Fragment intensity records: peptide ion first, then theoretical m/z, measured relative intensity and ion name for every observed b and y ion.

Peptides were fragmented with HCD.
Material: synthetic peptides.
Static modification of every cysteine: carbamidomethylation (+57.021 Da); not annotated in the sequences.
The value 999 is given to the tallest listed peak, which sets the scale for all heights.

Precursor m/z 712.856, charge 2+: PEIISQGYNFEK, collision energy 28
'147.113' '114' = y1
'227.103' '999' = b2
'276.155' '35' = y2
'340.187' '870' = b3
'423.224' '51' = y3
'453.271' '191' = b4
'486.725' '20' = y8^2
'537.267' '115' = y4
'540.303' '51' = b5
'543.267' '26' = y9^2
'664.330' '33' = y11^2
'668.361' '54' = b6
'757.352' '222' = y6
'885.410' '139' = y7
'972.442' '709' = y8
'1002.489' '51' = b9
'1085.526' '561' = y9
'1198.610' '364' = y10
'1278.600' '27' = b11
'1327.653' '117' = y11

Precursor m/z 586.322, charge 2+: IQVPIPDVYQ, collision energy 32
'147.076' '999' = y1
'242.150' '832' = b2
'310.140' '457' = y2
'341.218' '331' = b3
'409.208' '43' = y3
'438.271' '78' = b4
'551.355' '133' = b5
'621.288' '423' = y5
'763.435' '62' = b7
'831.425' '68' = y7
'862.503' '75' = b8
'930.493' '46' = y8

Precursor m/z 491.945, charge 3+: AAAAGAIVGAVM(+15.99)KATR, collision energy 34
'143.081' '999' = b2
'175.119' '68' = y1
'214.119' '602' = b3
'276.167' '44' = y2
'285.156' '68' = b4
'311.671' '28' = y5^2
'342.177' '78' = b5
'347.204' '86' = y3
'361.205' '47' = y6^2
'396.723' '53' = y7^2
'413.214' '25' = b6
'425.234' '302' = y8^2
'474.768' '465' = y9^2
'526.298' '7' = b7
'531.310' '174' = y10^2
'566.829' '70' = y11^2
'595.340' '237' = y12^2
'622.334' '86' = y5
'630.858' '125' = y13^2
'666.377' '83' = y14^2
'701.895' '13' = y15^2
'721.403' '76' = y6
'792.440' '70' = y7
'849.461' '475' = y8
'948.530' '274' = y9
'1061.614' '38' = y10
'1189.672' '8' = y12

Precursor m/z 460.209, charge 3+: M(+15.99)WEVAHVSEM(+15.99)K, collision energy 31
'147.113' '999' = y1
'212.099' '85' = y3^2
'294.148' '628' = y2
'334.122' '148' = b2
'373.679' '412' = y6^2
'385.668' '239' = b6^2
'409.197' '273' = y7^2
'458.731' '400' = y8^2
'510.223' '938' = y4
'523.253' '717' = y9^2
'609.291' '923' = y5
'616.292' '287' = y10^2
'746.350' '107' = y6
'817.387' '143' = y7
'916.456' '120' = y8

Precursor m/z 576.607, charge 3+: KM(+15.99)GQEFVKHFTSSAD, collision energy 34
'134.045' '999' = y1
'167.083' '6' = b3^2
'205.082' '545' = y2
'276.138' '70' = b2
'292.114' '51' = y3
'295.634' '44' = b5^2
'333.159' '15' = b3
'369.168' '45' = b6^2
'379.146' '29' = y4
'418.702' '14' = b7^2
'461.218' '68' = b4
'551.279' '100' = b9^2
'590.260' '244' = b5
'624.813' '111' = b10^2
'675.337' '105' = b11^2
'698.331' '13' = y12^2
'718.853' '59' = b12^2
'726.841' '28' = y13^2
'737.329' '123' = b6
'762.369' '77' = b13^2
'764.321' '25' = y7
'797.888' '25' = b14^2
'836.397' '65' = b7
'892.416' '30' = y8
'964.492' '22' = b8
'991.484' '13' = y9
'1248.619' '13' = b10

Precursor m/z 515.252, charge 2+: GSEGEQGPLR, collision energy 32
'145.061' '155' = b2
'175.119' '232' = y1
'274.103' '51' = b3
'285.672' '26' = y5^2
'288.203' '41' = y2
'331.125' '38' = b4
'378.704' '6' = y7^2
'385.256' '211' = y3
'442.277' '877' = y4
'443.225' '15' = y8^2
'460.167' '24' = b5
'486.741' '13' = y9^2
'570.336' '594' = y5
'588.226' '12' = b6
'645.247' '7' = b7
'699.378' '192' = y6
'756.400' '999' = y7
'885.442' '227' = y8

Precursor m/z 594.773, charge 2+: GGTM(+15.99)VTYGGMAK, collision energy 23
'147.113' '96' = y1
'216.098' '95' = b3
'218.150' '104' = y2
'349.190' '31' = y3
'363.133' '203' = b4
'406.212' '67' = y4
'462.202' '319' = b5
'463.233' '221' = y5
'487.228' '261' = y9^2
'537.752' '347' = y10^2
'566.262' '57' = y11^2
'626.297' '334' = y6
'726.313' '56' = b7
'727.344' '999' = y7
'783.334' '15' = b8
'826.413' '527' = y8
'971.396' '37' = b10
'973.448' '135' = y9
'1042.433' '36' = b11

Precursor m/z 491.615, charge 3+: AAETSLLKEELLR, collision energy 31
'143.081' '352' = b2
'175.119' '171' = y1
'272.124' '51' = b3
'288.203' '140' = y2
'394.237' '58' = y6^2
'450.779' '111' = y7^2
'507.321' '101' = y8^2
'530.330' '91' = y4
'550.837' '257' = y9^2
'601.361' '691' = y10^2
'659.372' '310' = y5
'665.882' '999' = y11^2
'701.401' '637' = y12^2
'787.467' '317' = y6
'900.551' '190' = y7

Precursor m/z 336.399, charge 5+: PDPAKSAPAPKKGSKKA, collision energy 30
'213.087' '999' = b2
'218.150' '314' = y2
'255.140' '51' = b5^2
'281.852' '63' = y8^3
'298.656' '158' = b6^2
'305.531' '45' = y9^3
'309.700' '105' = y6^2
'310.140' '155' = b3
'334.174' '41' = b7^2
'337.882' '330' = y10^3
'354.198' '64' = b11^3
'361.561' '132' = y11^3
'373.748' '115' = y7^2
'381.177' '177' = b4
'422.274' '862' = y8^2
'433.270' '256' = y13^3
'433.277' '256' = y4
'456.949' '45' = y14^3
'457.793' '666' = y9^2
'490.298' '224' = y5
'506.319' '286' = y10^2
'541.838' '110' = y11^2
'585.354' '73' = y12^2
'618.393' '279' = y6
'649.401' '76' = y13^2
'746.488' '105' = y7
'843.541' '295' = y8
'914.578' '73' = y9

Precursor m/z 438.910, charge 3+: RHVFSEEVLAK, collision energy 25
'147.113' '177' = y1
'147.587' '66' = b2^2
'197.121' '188' = b3^2
'215.655' '11' = y4^2
'218.150' '218' = y2
'270.656' '297' = b4^2
'280.176' '2' = y5^2
'294.167' '612' = b2
'314.172' '202' = b5^2
'331.234' '184' = y3
'344.697' '4' = y6^2
'378.693' '117' = b6^2
'388.213' '44' = y7^2
'393.236' '999' = b3
'430.302' '202' = y4
'443.214' '326' = b7^2
'461.748' '89' = y8^2
'492.749' '159' = b8^2
'511.282' '10' = y9^2
'540.304' '164' = b4
'549.291' '29' = b9^2
'559.345' '262' = y5
'579.811' '5' = y10^2
'584.809' '12' = b10^2
'627.336' '72' = b5
'688.388' '235' = y6
'756.379' '65' = b6
'775.420' '730' = y7
'885.421' '113' = b7
'922.488' '175' = y8
'984.490' '83' = b8
'1021.556' '8' = y9
'1097.574' '8' = b9

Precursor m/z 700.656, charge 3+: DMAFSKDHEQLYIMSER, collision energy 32
'175.119' '225' = y1
'247.075' '999' = b2
'304.162' '28' = y2
'318.112' '598' = b3
'391.194' '210' = y3
'522.234' '574' = y4
'531.221' '95' = b9^2
'595.251' '398' = b10^2
'635.318' '619' = y5
'651.793' '131' = b11^2
'653.316' '163' = y10^2
'710.830' '107' = y11^2
'733.324' '44' = b12^2
'774.877' '139' = y12^2
'798.381' '885' = y6
'818.393' '627' = y13^2
'891.928' '599' = y14^2
'911.466' '379' = y7
'927.446' '676' = y15^2
'932.393' '47' = b8
'1039.524' '319' = y8
'1061.436' '51' = b9
'1168.567' '223' = y9
'1305.626' '98' = y10
'1420.653' '91' = y11

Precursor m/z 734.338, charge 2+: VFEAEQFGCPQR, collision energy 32
'175.119' '229' = y1
'247.144' '820' = b2
'303.178' '47' = y2
'376.187' '346' = b3
'400.230' '680' = y3
'447.224' '88' = b4
'560.261' '241' = y4
'576.266' '67' = b5
'617.282' '999' = y5
'764.351' '797' = y6
'851.393' '32' = b7
'892.409' '746' = y7
'1021.452' '586' = y8
'1092.489' '773' = y9
'1221.532' '645' = y10
'1368.600' '90' = y11

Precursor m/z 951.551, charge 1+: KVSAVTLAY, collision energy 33
'182.081' '50' = y1
'228.171' '153' = b2
'253.118' '118' = y2
'315.203' '196' = b3
'386.240' '354' = b4
'485.308' '938' = b5
'586.356' '589' = b6
'699.440' '999' = b7
'770.477' '853' = b8

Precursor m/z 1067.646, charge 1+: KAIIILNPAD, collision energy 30
'302.135' '333' = y3
'313.223' '306' = b3
'426.307' '690' = b4
'539.392' '999' = b5
'652.476' '909' = b6
'766.519' '694' = b7
'863.571' '102' = b8
'934.608' '122' = b9